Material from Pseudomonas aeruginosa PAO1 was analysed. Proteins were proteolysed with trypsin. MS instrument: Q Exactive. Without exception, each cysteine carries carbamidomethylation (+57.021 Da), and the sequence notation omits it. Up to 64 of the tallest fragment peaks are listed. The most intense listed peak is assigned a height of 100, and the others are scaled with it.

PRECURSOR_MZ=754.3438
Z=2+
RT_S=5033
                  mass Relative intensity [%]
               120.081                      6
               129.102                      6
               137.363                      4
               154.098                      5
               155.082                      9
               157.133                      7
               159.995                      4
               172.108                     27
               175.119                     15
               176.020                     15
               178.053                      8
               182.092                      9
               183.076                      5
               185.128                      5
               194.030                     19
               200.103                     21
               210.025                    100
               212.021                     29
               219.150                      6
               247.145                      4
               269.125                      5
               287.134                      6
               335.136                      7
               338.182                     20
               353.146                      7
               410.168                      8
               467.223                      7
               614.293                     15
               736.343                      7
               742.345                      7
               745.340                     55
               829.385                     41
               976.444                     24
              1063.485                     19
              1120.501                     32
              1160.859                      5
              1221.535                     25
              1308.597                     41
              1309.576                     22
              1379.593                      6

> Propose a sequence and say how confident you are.
QASTGSFSQFEYR, 0.99

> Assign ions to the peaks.
| m/z | ion |
|---|---|
| 120.081 | imm F |
| 172.108 | a2 |
| 175.119 | y1 |
| 182.092 | b2-H2O |
| 183.076 | b2-NH3 |
| 200.103 | b2 |
| 269.125 | b3-H2O |
| 287.134 | b3 |
| 338.182 | y2 |
| 467.223 | y3 |
| 614.293 | y4 |
| 742.345 | y5 |
| 745.340 | parent-H2O^2 |
| 829.385 | y6 |
| 976.444 | y7 |
| 1063.485 | y8 |
| 1120.501 | y9 |
| 1221.535 | y10 |
| 1308.597 | y11 |